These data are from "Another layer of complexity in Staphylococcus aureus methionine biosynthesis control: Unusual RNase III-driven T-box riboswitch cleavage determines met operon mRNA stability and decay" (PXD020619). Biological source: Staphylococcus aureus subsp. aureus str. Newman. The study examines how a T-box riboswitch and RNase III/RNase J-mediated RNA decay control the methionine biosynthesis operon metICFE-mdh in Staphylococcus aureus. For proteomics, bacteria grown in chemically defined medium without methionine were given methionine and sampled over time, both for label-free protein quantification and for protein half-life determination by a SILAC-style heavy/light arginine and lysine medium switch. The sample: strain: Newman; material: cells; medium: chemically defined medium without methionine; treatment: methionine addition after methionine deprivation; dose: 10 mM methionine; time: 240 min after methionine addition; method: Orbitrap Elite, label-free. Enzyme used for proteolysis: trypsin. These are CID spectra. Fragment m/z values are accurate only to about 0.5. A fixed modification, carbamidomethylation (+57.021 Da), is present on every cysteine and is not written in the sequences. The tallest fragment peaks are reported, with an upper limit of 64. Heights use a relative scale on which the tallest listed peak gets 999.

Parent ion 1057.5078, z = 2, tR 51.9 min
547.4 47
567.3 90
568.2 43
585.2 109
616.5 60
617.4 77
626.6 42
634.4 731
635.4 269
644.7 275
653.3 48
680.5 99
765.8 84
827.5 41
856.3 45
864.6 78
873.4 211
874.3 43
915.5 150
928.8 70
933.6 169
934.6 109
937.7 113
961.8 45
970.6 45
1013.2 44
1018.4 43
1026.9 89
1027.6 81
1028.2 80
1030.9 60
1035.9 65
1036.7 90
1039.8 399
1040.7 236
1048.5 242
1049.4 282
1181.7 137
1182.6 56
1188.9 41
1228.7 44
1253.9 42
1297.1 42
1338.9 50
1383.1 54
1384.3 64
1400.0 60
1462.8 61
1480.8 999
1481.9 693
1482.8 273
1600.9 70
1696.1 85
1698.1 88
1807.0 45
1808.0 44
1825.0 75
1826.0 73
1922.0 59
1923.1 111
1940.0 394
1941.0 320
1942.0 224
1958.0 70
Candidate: (pyro)-QEENTIEVVRPSDSKEDR [99%]
PTMs: cyclisation to pyroglutamate on the N-terminus
Error: +4.1 ppm
Explained intensity: 68%
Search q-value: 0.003
Source protein: Large ribosomal subunit protein uL6 (rplF, A6QJ77)
Residues: 45-62
Organism: Staphylococcus aureus
Precursor neutral mass: 2113.001 Da
Order not fixed by the main ion series: Q1-E2, N4-T5, I6-E7, V8-R10, P11-D13
Annotated peaks: 547.4 (y4) | 567.3 (b5-H2O) | 585.2 (b5) | 616.5 (y5-H2O) | 617.4 (y5-NH3) | 634.4 (y5) | 635.4 (y5 13C) | 644.7 (y11++) | 680.5 (b6-H2O) | 765.8 (y13++) | 827.5 (b7) | 873.4 (y15++) | 915.5 (y8-H2O) | 933.6 (y8) | 934.6 (y8 13C) | 937.7 (y16++) | 970.6 (b17++) | 1048.5 (precursor-H2O++) | 1049.4 (precursor-NH3++) | 1181.7 (b10) | 1182.6 (b10 13C) | 1462.8 (b13-H2O) | 1480.8 (b13) | 1481.9 (b13 13C) | 1696.1 (b15) | 1807.0 (b16-H2O) | 1825.0 (b16) | 1826.0 (b16 13C) | 1922.0 (b17-H2O) | 1940.0 (b17) | 1941.0 (b17 13C)